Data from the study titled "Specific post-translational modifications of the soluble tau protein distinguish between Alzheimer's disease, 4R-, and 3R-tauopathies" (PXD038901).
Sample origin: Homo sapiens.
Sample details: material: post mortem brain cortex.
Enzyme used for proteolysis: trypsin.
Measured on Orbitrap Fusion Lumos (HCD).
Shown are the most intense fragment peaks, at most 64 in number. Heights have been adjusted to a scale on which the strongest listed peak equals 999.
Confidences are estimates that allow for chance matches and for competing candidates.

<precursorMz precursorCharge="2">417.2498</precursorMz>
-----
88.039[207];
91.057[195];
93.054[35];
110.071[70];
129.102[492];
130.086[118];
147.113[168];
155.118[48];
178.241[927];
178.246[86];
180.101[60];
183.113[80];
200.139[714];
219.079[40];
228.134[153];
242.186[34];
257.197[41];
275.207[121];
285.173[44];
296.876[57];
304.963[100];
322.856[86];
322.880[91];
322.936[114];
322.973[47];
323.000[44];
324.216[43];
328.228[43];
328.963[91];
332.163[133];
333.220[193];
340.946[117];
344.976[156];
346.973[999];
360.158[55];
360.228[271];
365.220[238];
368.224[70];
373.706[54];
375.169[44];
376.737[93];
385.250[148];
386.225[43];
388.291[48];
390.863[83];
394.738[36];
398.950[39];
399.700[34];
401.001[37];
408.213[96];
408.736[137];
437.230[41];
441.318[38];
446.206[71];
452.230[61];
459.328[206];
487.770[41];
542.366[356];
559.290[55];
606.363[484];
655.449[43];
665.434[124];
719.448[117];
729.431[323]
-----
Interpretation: NLM[+15.9949]ALKK (prob. 99%)
Modifications: oxidation on M3
Elemental formula: C36H68N10O10S
Theoretical neutral mass: 832.4841 Da
Precursor mass error: +1.2 ppm
Matched intensity: 42%
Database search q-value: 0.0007
Taxon: Homo sapiens
Observed mass: 832.485 Da
Order taken from the database: none
Peak assignments: y(1)-H2O (129.102) | y(1)-NH3 (130.086) | y(1) (147.113) | a(2) (200.139) | b(2) (228.134) | y(2)-H2O (257.197) | y(2) (275.207) | y(6)-CH4SO²⁺ (328.228) | internal-LM[+15.9949]A (332.163) | y(6)²⁺ (360.228) | b(3) (375.169) | parent-CH4SO²⁺ (385.250) | y(3) (388.291) | parent-NH3²⁺ (408.736) | y(4)-H2O (441.318) | b(4) (446.206) | y(4) (459.328) | y(5)-CH4SO (542.366) | b(5) (559.290) | y(5) (606.363) | y(6)-CH4SO (655.449) | y(6) (719.448)